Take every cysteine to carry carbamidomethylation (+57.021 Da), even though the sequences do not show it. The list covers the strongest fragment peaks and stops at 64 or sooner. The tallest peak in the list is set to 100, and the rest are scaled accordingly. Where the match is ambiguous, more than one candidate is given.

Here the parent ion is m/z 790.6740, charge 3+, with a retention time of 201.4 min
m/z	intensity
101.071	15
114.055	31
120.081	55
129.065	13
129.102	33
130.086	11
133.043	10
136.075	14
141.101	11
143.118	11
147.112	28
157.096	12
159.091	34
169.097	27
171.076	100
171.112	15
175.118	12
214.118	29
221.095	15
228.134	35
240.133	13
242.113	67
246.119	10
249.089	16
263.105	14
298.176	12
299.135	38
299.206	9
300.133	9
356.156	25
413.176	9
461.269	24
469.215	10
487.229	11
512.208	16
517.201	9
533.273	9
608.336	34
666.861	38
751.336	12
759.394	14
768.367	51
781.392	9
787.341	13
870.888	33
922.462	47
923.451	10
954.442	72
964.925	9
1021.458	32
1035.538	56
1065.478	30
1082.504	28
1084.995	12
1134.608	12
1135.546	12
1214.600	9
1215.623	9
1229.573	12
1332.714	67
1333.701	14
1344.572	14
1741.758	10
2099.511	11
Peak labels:
* 147.112 = y1
* 461.269 = y4
* 608.336 = y5
* 768.367 = y6
* 954.442 = y7
* 1082.504 = y8
* 1229.573 = y9
* 870.888 = y15²⁺
* 114.055 = b1
* 171.076 = b2
* 242.113 = b3
* 299.135 = b4
* 356.156 = b5
* 413.176 = b6
* 129.102 = y1-H2O
* 130.086 = y1-NH3
* 751.336 = y6-NH3
* 469.215 = y7-NH3²⁺
* 1065.478 = y8-NH3
* 214.118 = a3
* 129.065 = int. GA
* 141.101 = int. PA-CO
* 169.097 = int. PA
* 228.134 = int. QV
* 512.208 = int. PAGGND
* 101.071 = immonium Q
* 120.081 = immonium F
* 133.043 = immonium C(cam)
* 159.091 = immonium W
Assignment: [+42.0106]-AGAGGGGCPAGGNDFQWCFSQVK
Confidence: 99%
Modified residues: acetylation on the N-terminus
Formula: C101H144N30O33S2
Calculated monoisotopic mass: 2368.9954 Da
Error: +2.0 ppm
Cleavages seen: 14 of 22
Protein match: Serine/threonine-protein phosphatase 2A 55 kDa regulatory subunit B delta isoform (PPP2R2D, Q66LE6)
Species: Homo sapiens
Measured neutral mass: 2369.000 Da

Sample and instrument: Organism of origin: Homo sapiens. Experimental condition: fraction: 08. Proteolytic enzyme: trypsin. Method used for fragmentation: HCD.